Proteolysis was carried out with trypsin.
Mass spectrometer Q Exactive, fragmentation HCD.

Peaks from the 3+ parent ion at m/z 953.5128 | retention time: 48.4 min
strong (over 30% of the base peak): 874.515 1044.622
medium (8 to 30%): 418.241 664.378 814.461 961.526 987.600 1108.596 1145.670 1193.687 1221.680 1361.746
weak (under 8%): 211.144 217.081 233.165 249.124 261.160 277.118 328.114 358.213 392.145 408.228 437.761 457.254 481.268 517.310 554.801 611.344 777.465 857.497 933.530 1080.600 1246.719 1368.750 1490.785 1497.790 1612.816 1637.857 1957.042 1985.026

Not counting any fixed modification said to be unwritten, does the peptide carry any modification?
No, none to report.

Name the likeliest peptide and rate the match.
* SVNRPFLFFIFEDTTGLPLFVGSVR (99%)

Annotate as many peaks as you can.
{"y8": 874.515, "y10": 1044.622, "b9": 1108.596, "b10": 1221.680, "b8": 961.526, "y11": 1145.670, "y6": 664.378, "y4": 418.241, "y9": 987.600, "a10": 1193.687, "b7": 814.461, "y13": 1361.746, "b9^2": 554.801, "y5": 517.310, "b11": 1368.750, "y12": 1246.719, "b13": 1612.816, "internal-FE": 277.118, "internal-FED": 392.145, "b12": 1497.790, "internal-PFL": 358.213, "y8^2": 437.761, "internal-LP": 211.144, "a9": 1080.600, "internal-FL-28": 233.165, "internal-FL": 261.160, "b10^2": 611.344, "y7": 777.465, "y14": 1490.785, "y15": 1637.857, "b17": 1985.026, "y8-17": 857.497, "b8^2": 481.268, "a8": 933.530, "internal-FE-28": 249.124, "internal-FLF": 408.228, "internal-DT": 217.081, "b4": 457.254}